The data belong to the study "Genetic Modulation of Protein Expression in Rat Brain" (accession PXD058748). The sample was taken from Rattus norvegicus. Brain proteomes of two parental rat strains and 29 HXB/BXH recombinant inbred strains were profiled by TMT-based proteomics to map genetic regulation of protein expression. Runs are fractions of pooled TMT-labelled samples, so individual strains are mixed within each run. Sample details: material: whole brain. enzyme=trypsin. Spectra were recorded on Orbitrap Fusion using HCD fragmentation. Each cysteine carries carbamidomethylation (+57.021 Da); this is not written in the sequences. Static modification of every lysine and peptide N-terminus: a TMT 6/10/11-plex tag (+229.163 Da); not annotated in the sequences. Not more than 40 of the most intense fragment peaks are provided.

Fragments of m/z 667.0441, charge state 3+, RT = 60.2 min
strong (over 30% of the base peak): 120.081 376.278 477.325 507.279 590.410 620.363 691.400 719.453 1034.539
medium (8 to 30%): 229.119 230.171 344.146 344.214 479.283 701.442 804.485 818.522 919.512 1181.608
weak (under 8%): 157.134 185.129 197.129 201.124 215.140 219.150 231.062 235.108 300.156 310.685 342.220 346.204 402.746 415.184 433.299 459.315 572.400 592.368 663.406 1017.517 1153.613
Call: NYIALDDFVELTK
Match probability: 99%
Formula: C87[13C]8H149N17[15N]2O27 | Calculated monoisotopic mass: 1998.1079 Da | Intensity explained: 96% | Backbone bonds with an ion: 12 of 12 | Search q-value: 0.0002 | Protein match: Wolframin ER transmembrane glycoprotein (Wfs1, E9PT53) | Taxon: Rattus norvegicus | Neutral mass: 1998.110 Da | Order taken from the database: none
Ion assignments:
y1+: 376.278
y2+: 477.325
y3+: 590.410
y4+: 719.453
y5+: 818.522
b1+: 344.214
b2+: 507.279
b3+: 620.363
b4+: 691.400
b5+: 804.485
b6+: 919.512
b7+: 1034.539
b8+: 1181.608
y2-H2O+: 459.315
y3-H2O+: 572.400
y4-H2O+: 701.442
b7-NH3+: 1017.517
a2+: 479.283
a3+: 592.368
a4+: 663.406
a8+: 1153.613
internal IA-CO: 157.134
internal IA: 185.129
internal LT-H2O: 197.129
internal LD-CO: 201.124
internal LT: 215.140
internal LD: 229.119
internal DD: 231.062
internal ALD: 300.156
internal LDD: 344.146
internal ALDD: 415.184
immonium F: 120.081
tag ion: 230.171